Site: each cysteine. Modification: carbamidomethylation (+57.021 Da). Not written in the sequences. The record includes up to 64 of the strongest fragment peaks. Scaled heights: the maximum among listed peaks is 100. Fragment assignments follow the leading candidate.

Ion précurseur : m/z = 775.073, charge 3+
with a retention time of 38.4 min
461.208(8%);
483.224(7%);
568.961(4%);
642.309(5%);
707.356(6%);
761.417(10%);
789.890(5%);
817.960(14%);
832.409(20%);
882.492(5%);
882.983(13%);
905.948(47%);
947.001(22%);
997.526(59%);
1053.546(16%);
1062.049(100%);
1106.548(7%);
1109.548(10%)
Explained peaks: {"y(13)++": 761.417, "y(14)++ +L": 817.960, "y(16)++ +EE": 947.001, "y(17)++ +T": 997.526, "y(18)++ +E": 1062.049}
Proposed sequence: TVETEELTVEERNLLSVAYK [strong, 90%]
Modifications: none | Molecular formula: C101H167N25O37 | Explained intensity: 57% | Cleavages seen: 5 of 19 | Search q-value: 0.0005 | Precursor neutral mass: 2322.197 Da

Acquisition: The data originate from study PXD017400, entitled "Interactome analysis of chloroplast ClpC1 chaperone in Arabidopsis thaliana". Species of origin: Arabidopsis thaliana. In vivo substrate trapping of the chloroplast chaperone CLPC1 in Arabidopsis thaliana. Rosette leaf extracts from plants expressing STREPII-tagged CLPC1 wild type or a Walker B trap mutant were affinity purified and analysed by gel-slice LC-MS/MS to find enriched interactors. Recorded for this sample: material: rosette leaf, StrepTactin affinity eluate. Proteolysis was carried out with trypsin. Acquired on Q Exactive.